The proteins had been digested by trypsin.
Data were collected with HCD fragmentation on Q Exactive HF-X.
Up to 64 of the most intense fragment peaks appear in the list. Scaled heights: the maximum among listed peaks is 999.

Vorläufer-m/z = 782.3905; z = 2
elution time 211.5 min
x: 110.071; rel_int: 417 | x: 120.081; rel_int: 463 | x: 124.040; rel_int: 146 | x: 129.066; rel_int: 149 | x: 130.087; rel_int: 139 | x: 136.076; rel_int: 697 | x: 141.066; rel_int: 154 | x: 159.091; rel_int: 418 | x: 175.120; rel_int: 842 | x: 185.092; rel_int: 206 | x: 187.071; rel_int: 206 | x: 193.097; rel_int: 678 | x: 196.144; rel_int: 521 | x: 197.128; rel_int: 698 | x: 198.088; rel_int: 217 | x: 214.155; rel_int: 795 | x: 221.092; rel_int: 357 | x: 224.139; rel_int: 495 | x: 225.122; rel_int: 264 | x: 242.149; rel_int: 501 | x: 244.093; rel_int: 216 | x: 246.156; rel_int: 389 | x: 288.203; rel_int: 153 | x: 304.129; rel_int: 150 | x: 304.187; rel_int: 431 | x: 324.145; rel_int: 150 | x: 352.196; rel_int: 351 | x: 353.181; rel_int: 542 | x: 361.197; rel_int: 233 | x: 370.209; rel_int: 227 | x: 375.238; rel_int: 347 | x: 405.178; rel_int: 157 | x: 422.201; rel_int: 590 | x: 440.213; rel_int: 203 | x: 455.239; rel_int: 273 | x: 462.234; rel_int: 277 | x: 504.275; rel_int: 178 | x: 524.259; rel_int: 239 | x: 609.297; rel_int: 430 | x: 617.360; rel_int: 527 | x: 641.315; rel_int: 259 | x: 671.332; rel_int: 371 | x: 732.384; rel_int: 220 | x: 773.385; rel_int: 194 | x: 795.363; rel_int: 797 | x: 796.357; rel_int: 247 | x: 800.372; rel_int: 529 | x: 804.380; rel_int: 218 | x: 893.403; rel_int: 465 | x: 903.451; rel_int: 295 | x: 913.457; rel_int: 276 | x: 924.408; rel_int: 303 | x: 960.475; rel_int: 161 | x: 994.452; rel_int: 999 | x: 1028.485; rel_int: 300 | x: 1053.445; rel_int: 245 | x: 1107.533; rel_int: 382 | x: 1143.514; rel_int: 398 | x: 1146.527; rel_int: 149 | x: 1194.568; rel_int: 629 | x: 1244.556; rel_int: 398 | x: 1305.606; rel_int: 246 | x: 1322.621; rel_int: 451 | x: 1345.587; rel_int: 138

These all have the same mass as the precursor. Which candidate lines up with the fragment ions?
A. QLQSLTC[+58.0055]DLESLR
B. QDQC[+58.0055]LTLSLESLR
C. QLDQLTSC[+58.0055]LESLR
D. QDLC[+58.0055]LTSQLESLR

A, that is, QLQSLTC[+58.0055]DLESLR. Matched ions (b and y): 13 for A, 6 for B, 7 for C and 6 for D.

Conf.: 99%
Interpreted peaks: y1+ 175.12 | a2+ 214.16 | b2-H2O+ 224.14 | b2-NH3+ 225.12 | b2+ 242.15 | y2+ 288.20 | b3-H2O+ 352.20 | b3-NH3+ 353.18 | b3+ 370.21 | y3+ 375.24 | b4-NH3+ 440.21 | y4+ 504.28 | y5+ 617.36 | y6+ 732.38 | p-H2O++ 773.39 | y7+ 893.40 | y8+ 994.45 | y9+ 1107.53 | y10+ 1194.57 | y11-NH3+ 1305.61 | y11+ 1322.62
Likely also present: AFVHWYVGEGM[+15.9949]EEGEFSEAR [z=3] - y2+ 246.16 | b4+ 455.24 | y4+ 462.23 | y5+ 609.30 | b5+ 641.32 | y7+ 795.36 | b6+ 804.38 | b7+ 903.45 | y8+ 924.41 | b8+ 960.48 | y9+ 1053.45